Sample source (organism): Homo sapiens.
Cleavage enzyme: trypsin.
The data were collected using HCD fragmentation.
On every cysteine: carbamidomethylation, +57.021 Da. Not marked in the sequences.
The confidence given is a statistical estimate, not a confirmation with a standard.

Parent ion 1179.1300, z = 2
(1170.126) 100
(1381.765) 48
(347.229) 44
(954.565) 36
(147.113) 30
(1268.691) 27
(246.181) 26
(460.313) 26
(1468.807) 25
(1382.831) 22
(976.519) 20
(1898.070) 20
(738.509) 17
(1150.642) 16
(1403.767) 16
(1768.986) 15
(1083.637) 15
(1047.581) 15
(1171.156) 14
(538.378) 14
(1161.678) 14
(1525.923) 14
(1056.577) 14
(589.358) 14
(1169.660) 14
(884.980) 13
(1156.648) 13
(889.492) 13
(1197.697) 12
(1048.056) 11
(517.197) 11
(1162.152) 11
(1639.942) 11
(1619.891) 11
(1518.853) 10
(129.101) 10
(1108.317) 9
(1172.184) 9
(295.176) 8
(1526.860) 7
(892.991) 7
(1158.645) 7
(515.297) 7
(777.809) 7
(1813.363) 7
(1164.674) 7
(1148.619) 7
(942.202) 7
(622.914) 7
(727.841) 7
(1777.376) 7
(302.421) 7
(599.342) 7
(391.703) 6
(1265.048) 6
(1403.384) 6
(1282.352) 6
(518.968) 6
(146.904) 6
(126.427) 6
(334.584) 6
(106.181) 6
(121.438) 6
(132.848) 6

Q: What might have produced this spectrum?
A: [+42.0106]-IRLISLTDENALSGNEELTVK (prob. 99%)

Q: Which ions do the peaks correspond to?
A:
- 129.101: y1-H2O
- 147.113: y1
- 246.181: y2
- 295.176: b2-NH3
- 347.229: y3
- 460.313: y4
- 538.378: b4
- 589.358: y5
- 954.565: b8
- 1170.126: parent-H2O^2
- 1268.691: b11
- 1381.765: b12
- 1468.807: b13